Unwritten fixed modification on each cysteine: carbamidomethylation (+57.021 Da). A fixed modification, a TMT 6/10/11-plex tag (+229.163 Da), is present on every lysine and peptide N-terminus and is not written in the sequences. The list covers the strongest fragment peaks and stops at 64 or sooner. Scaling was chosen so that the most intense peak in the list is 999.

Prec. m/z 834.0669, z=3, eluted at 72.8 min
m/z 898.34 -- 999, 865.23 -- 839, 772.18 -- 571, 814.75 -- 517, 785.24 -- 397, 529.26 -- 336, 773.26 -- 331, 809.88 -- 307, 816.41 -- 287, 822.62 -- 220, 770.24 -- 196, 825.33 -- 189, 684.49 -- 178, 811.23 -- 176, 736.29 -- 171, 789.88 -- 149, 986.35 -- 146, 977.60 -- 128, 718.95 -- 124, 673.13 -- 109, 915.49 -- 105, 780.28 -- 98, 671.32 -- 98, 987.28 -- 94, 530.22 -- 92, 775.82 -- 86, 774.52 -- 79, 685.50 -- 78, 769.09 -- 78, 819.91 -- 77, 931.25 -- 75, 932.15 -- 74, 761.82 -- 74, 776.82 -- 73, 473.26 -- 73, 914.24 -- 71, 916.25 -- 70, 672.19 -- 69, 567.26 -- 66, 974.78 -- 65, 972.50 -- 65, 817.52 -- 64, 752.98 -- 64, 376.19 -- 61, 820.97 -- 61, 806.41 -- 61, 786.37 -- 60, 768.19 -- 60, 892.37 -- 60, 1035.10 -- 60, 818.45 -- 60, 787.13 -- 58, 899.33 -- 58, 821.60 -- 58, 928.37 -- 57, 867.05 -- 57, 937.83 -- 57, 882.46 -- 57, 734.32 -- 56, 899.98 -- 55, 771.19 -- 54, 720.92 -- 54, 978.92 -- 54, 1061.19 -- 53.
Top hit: APSGETPPS[Phospho]PPLEEEGSPGLSR
ID confidence: probable, 85%
Alternative assignments: anything else (unlikely, 15%)
Modifications: phosphorylation on S9 | Elemental formula: C101[13C]4H168N26[15N]O41P | Intensity explained: 43% | Bond coverage: 7 of 21 | Measured neutral mass: 2499.179 Da | Order not fixed by the main ion series: A1-E5, P8-S9, P10-E13, G16-S17, P18-R22
Identified fragments:
529.26	y5
530.22	y5 iso1
671.32	b5
673.13	y7
684.49	y13++
718.95	y14-H3PO4++
736.29	b13-H3PO4++
772.18	b6
773.26	b6 iso1
785.24	b13++
816.41	y15++
865.23	y16++ or b15-H3PO4++
915.49	y17++
931.25	y9
977.60	b17-H2O++
986.35	b17++ or b18-H3PO4++

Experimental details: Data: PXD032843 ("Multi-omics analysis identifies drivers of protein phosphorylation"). Species sampled: Mus musculus. Recorded for this sample: strain: Collaborative Cross strains (mixed in multiplex); material: liver; treatment: fasted 6 hours; extract: Fe-NTA phosphopeptide enrichment; multiplexed samples: male and female mice of 58 Collaborative Cross strains plus pooled reference. Proteins were proteolysed with trypsin. Method used for fragmentation: CID. Fragments were measured at unit resolution, so match them within 0.5 m/z.